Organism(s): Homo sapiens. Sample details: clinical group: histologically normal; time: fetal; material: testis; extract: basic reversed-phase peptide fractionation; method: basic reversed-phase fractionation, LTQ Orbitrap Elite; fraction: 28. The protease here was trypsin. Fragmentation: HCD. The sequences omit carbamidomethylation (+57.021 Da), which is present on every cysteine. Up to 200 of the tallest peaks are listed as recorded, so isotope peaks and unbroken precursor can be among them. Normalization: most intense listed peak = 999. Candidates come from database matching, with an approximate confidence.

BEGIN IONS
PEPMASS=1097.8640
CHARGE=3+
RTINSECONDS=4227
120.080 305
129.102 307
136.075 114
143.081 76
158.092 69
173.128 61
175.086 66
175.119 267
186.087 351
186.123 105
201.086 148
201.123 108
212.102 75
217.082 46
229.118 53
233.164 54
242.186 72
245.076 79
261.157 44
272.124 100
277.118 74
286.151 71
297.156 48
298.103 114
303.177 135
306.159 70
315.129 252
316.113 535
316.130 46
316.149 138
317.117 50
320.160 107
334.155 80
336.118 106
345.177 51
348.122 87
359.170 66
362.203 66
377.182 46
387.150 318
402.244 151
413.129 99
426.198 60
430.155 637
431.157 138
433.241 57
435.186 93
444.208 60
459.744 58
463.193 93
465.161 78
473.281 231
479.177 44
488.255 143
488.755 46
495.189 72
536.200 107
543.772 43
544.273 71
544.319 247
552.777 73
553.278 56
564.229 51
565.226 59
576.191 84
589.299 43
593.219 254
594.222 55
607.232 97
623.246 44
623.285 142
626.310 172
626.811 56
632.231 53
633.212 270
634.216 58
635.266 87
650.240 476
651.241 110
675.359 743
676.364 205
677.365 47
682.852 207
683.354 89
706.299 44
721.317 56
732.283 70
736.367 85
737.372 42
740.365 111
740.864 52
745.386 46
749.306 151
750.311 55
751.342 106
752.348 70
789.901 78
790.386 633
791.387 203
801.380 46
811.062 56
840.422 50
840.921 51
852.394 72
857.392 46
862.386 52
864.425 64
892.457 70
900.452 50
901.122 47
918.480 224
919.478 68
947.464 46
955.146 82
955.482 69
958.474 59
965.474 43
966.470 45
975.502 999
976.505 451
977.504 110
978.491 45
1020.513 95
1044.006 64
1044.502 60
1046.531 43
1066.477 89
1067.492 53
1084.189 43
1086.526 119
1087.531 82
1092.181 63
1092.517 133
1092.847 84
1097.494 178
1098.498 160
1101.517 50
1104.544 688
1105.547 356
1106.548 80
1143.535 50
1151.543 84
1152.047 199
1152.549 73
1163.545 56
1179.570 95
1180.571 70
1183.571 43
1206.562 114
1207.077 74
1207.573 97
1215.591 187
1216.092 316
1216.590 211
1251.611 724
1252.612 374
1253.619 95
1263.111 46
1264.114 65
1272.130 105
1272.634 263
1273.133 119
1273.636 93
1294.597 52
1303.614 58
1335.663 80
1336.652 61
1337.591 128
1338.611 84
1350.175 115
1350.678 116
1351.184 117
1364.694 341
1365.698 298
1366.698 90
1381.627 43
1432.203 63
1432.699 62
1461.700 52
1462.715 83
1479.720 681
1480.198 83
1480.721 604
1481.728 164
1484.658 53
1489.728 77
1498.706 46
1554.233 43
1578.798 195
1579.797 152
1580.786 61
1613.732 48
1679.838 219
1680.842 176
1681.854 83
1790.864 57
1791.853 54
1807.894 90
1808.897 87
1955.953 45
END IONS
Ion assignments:
| m/z | ion |
|---|---|
| 175.119 | y1 |
| 303.177 | y2 |
| 402.244 | y3 |
| 473.281 | y4 |
| 544.319 | y5 |
| 675.359 | y6 |
| 790.386 | y7 |
| 918.480 | y8 |
| 459.744 | y8++ |
| 975.502 | y9 |
| 488.255 | y9++ |
| 1104.544 | y10 |
| 552.777 | y10++ |
| 1251.611 | y11 |
| 626.310 | y11++ |
| 1364.694 | y12 |
| 682.852 | y12++ |
| 1479.720 | y13 |
| 740.365 | y13++ |
| 1578.798 | y14 |
| 789.901 | y14++ |
| 1679.838 | y15 |
| 840.422 | y15++ |
| 1807.894 | y16 |
| 1151.543 | y20++ |
| 1215.591 | y21++ |
| 1272.130 | y22++ |
| 1350.175 | y24++ |
| 186.087 | b2 |
| 315.129 | b3 |
| 430.155 | b4 |
| 593.219 | b5 |
| 650.240 | b6 |
| 749.306 | b7 |
| 862.386 | b8 |
| 1206.562 | b11 |
| 1337.591 | b12 |
| 1484.658 | b13 |
| 857.392 | b15++ |
| 286.151 | y2-NH3 |
| 958.474 | y9-NH3 |
| 1086.526 | y10-H2O |
| 543.772 | y10-H2O++ |
| 1461.700 | y13-H2O |
| 1790.864 | y16-NH3 |
| 632.231 | b6-H2O |
| 158.092 | a2 |
| 565.226 | a5 |
| 721.317 | a7 |
| 1092.181 | p-NH3+++ |
| 143.081 | int. AA |
| 173.128 | int. TV-CO |
| 186.123 | int. GK |
| 201.086 | int. AE |
| 201.123 | int. TV |
| 217.082 | int. TD |
| 229.118 | int. DL |
| 233.164 | int. LF-CO |
| 242.186 | int. IK |
| 245.076 | int. ED |
| 261.157 | int. LF |
| 277.118 | int. FE |
| 298.103 | int. AED-H2O |
| 316.113 | int. AED |
| 316.149 | int. TVD |
| 320.160 | int. YGV |
| 336.118 | int. DYG |
| 345.177 | int. KTD |
| 348.122 | int. TDM |
| 359.170 | int. FQT-H2O |
| 377.182 | int. FQT |
| 433.241 | int. YGVI |
| 435.186 | int. DYGV |
| 444.208 | int. QTVD |
| 465.161 | int. EDYG |
| 479.177 | int. AEDY |
| 495.189 | int. TDMF |
| 120.080 | immonium F |
| 136.075 | immonium Y |
| 316.130 | b3 iso1 |
| 317.117 | int. AED iso1 |
| 431.157 | b4 iso1 |
| 488.755 | y9++ iso1 |
| 553.278 | y10++ iso1 |
| 594.222 | b5 iso1 |
| 626.811 | y11++ iso1 |
| 651.241 | b6 iso1 |
| 676.364 | y6 iso1 |
| 677.365 | y6 iso2 |
| 683.354 | y12++ iso1 |
| 740.864 | y13++ iso1 |
| 750.311 | b7 iso1 |
| 791.387 | y7 iso1 |
| 840.921 | y15++ iso1 |
| 919.478 | y8 iso1 |
| 976.505 | y9 iso1 |
| 977.504 | y9 iso2 |
| 1087.531 | y10-H2O iso1 |
| 1092.517 | p-NH3+++ iso1 |
| 1092.847 | p-NH3+++ iso2 |
| 1105.547 | y10 iso1 |
| 1106.548 | y10 iso2 |
| 1152.047 | y20++ iso1 |
| 1152.549 | y20++ iso2 |
| 1207.573 | b11 iso1 |
| 1216.092 | y21++ iso1 |
| 1216.590 | y21++ iso2 |
| 1252.612 | y11 iso1 |
| 1253.619 | y11 iso2 |
| 1272.634 | y22++ iso1 |
| 1273.133 | y22++ iso2 |
| 1273.636 | y22++ iso3 |
| 1350.678 | y24++ iso1 |
| 1351.184 | y24++ iso2 |
| 1365.698 | y12 iso1 |
| 1366.698 | y12 iso2 |
| 1462.715 | y13-H2O iso1 |
| 1480.721 | y13 iso1 |
| 1481.728 | y13 iso2 |
| 1579.797 | y14 iso1 |
| 1680.842 | y15 iso1 |
| 1681.854 | y15 iso2 |
| 1791.853 | y16-NH3 iso1 |
| 1808.897 | y16 iso1 |
Candidates: {"(+43.01)-AAEDYGVIKTDMFQTVDLFEGKDMAAVQR": 0.99}
Theoretical neutral mass: 3290.5588 Da
Error: +3.5 ppm
Bond coverage: 26 of 28
From protein: Transgelin (TAGLN, Q01995)
Position in protein: 100-128
Neutral mass: 3290.570 Da
Order taken from the database: A1-A2, T10-D11